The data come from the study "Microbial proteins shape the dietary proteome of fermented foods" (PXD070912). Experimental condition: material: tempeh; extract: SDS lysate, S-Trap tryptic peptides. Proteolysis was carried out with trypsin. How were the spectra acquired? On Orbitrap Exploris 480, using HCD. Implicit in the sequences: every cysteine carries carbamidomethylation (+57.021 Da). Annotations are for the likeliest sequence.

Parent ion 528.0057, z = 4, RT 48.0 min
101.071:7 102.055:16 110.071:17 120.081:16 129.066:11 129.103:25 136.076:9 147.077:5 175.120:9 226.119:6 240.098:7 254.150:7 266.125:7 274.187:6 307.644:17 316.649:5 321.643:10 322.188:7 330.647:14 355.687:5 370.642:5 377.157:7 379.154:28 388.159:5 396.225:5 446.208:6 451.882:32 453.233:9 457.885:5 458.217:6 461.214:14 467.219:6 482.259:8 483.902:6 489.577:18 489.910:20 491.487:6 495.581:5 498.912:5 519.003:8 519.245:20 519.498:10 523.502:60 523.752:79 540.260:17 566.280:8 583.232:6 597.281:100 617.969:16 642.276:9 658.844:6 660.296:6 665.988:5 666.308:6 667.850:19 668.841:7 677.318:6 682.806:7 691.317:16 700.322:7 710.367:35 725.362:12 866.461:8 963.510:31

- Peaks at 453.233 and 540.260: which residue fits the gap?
  Subtraction gives 87.027, which matches the residue mass of serine (S) (87.032).

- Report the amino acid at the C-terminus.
  The residue is arginine (R).

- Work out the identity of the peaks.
  175.120 y1 +R, 322.188 y2 +F, 453.233 y3 +M, 540.260 y4 +S, 597.281 y5 +G, 710.367 y6 +I, 355.687 y6++, 866.461 y8 +GV, 963.510 y9 +P, 482.259 y9++, 667.850 y12++ +ENK, 725.362 y13++ +D, 617.969 y16+++ +HQH, 330.647 b5++, 388.159 b6++ +D, 700.322 b12++, 467.219 b12+++, 658.844 y12-H2O++, 240.098 b2-H2O, 377.157 b3-H2O, 642.276 b5-H2O, 321.643 b5-H2O++, 379.154 b6-H2O++, 691.317 b12-H2O++, 102.055 a1, 523.502 p-H2O++++, 523.752 p-NH3++++, 254.150 int PGV, 266.125 int QH, 101.071 immonium Q, 110.071 immonium H, 120.081 immonium F

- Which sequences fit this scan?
  1. EQHQHDENKPGVIGSMFR - 99%

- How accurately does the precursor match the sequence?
  Using the theoretical m/z of 528.0037, one obtains an error of +3.8 ppm.

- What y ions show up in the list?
  y1, y2, y3, y4, y5, y6, y8, y9, y12, y13 and y16.

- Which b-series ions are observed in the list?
  b5, b6 and b12.

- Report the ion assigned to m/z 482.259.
  The signal at m/z 482.259 is annotated y9++: the last 9 residues (PGVIGSMFR), charge 2+.